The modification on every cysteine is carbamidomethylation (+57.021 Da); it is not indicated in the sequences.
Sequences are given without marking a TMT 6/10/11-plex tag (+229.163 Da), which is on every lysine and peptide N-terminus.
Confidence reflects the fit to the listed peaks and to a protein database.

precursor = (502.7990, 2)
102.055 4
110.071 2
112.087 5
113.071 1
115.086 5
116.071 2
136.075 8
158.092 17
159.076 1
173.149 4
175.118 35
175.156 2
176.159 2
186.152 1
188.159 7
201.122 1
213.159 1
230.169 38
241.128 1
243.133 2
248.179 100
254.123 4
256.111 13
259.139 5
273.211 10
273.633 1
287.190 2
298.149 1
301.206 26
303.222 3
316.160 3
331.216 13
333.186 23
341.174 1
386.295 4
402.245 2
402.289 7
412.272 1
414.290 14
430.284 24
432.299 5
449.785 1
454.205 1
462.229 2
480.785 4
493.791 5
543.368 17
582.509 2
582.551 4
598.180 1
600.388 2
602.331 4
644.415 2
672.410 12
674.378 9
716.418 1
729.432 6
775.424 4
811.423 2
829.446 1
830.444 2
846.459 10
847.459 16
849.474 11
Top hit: TVIEGTR
Confidence in the match: 99%
PTMs: only the fixed ones
Formula: C40[13C]4H78N11[15N]O14
Calculated mass: 1003.5865 Da
Precursor mass error: -3.0 ppm
Bonds covered: 6 of 6
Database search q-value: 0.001
Source protein: DNA polymerase alpha subunit B (Pola2, P33611)
Position in protein: 408-414
Precursor neutral mass: 1003.583 Da
Residues whose order the peaks leave open: none
What each peak is: 102.055 = imm E, 112.087 = imm R-NH3, 158.092 = y1-NH3, 175.118 = y1, 230.169 = tag ion, 259.139 = y2-NH3, 303.222 = a1, 316.160 = y3-NH3, 331.216 = b1, 333.186 = y3, 402.289 = a2, 412.272 = b2-H2O, 430.284 = b2, 462.229 = y4, 493.791 = precursor-H2O^2, 543.368 = b3, 644.415 = a4, 672.410 = b4, 674.378 = y6, 729.432 = b5

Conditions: Sample origin: Mus musculus. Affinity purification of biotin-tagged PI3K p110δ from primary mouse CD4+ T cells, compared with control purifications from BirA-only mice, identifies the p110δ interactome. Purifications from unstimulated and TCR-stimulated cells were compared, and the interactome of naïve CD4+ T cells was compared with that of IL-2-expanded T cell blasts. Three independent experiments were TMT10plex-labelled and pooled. The sample: material: CD4+ T cell blasts; extract: streptavidin affinity purification; mixed: p110δ-AviTag vs control pull-down, unstimulated vs TCR-stimulated. The protein sample was treated with trypsin for digestion. Note that the data were acquired on Q Exactive Plus with HCD fragmentation.